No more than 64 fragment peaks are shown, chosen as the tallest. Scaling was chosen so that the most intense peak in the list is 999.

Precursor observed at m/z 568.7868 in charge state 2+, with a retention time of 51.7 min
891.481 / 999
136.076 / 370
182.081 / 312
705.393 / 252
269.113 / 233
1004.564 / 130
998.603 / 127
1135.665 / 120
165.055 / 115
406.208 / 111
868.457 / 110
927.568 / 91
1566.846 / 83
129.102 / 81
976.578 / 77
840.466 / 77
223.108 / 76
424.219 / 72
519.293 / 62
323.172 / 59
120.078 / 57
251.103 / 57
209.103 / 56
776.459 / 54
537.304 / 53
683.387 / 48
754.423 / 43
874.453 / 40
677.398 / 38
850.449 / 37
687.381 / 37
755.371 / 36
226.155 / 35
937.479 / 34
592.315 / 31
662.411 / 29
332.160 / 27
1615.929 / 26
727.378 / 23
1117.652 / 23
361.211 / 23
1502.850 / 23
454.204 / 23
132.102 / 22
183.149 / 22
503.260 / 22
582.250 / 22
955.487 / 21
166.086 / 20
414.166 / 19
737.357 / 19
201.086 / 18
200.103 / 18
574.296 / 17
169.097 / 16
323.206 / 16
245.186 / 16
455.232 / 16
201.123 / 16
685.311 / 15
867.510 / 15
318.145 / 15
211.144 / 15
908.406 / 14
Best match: LPGPATPAYSY
Confidence in the match: 0.99
Formula: C54H77N11O16
Calculated monoisotopic mass: 1135.5550 Da
Matched intensity: 40%
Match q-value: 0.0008
From protein: CTTNBP2 N-terminal-like protein (CTTNBP2NL, Q9P2B4)
Taxon: Homo sapiens
Observed mass: 1135.559 Da
Fragment ions:
891.481 / 999 (none)
136.076 / 370 (immonium Y)
182.081 / 312 (y1)
705.393 / 252 (b8)
269.113 / 233 (y2)
1004.564 / 130 (none)
998.603 / 127 (none)
1135.665 / 120 (none)
165.055 / 115 (none)
406.208 / 111 (none)
868.457 / 110 (b9)
927.568 / 91 (none)
1566.846 / 83 (none)
129.102 / 81 (none)
976.578 / 77 (none)
840.466 / 77 (a9)
223.108 / 76 (none)
424.219 / 72 (internal PGPAT)
519.293 / 62 (b6-H2O)
323.172 / 59 (internal PGPA)
120.078 / 57 (none)
251.103 / 57 (y2-H2O)
209.103 / 56 (none)
776.459 / 54 (none)
537.304 / 53 (b6)
683.387 / 48 (none)
754.423 / 43 (none)
874.453 / 40 (none)
677.398 / 38 (a8)
850.449 / 37 (b9-H2O)
687.381 / 37 (b8-H2O)
755.371 / 36 (none)
226.155 / 35 (none)
937.479 / 34 (b10-H2O)
592.315 / 31 (none)
662.411 / 29 (none)
332.160 / 27 (internal PAY)
1615.929 / 26 (none)
727.378 / 23 (none)
1117.652 / 23 (none)
361.211 / 23 (none)
1502.850 / 23 (none)
454.204 / 23 (none)
132.102 / 22 (none)
183.149 / 22 (a2)
503.260 / 22 (none)
582.250 / 22 (none)
955.487 / 21 (b10)
166.086 / 20 (none)
414.166 / 19 (y3-H2O)
737.357 / 19 (none)
201.086 / 18 (none)
200.103 / 18 (none)
574.296 / 17 (none)
169.097 / 16 (none)
323.206 / 16 (none)
245.186 / 16 (none)
455.232 / 16 (none)
201.123 / 16 (none)
685.311 / 15 (none)
867.510 / 15 (none)
318.145 / 15 (none)
211.144 / 15 (b2)
908.406 / 14 (none)
Probably mixed in: HAARIINDLL [z=2] - 132.102 y1; 209.103 b2; 245.186 y2; 662.411 b6; 891.481 b8; 927.568 y8; 998.603 y9; 1004.564 b9

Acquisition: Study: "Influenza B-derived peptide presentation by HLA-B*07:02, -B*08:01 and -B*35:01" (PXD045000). This sample is of Homo sapiens origin. The sample: strain: C1R.B*35:01; material: B-lymphoblastoid cells; genotype: transfected with HLA-B*35:01; treatment: uninfected; extract: HLA class I peptides immunopurified with W6/32 antibody; fraction: pool 5. The analysis was done without digesting the sample with a protease. The instrument used was Q Exactive.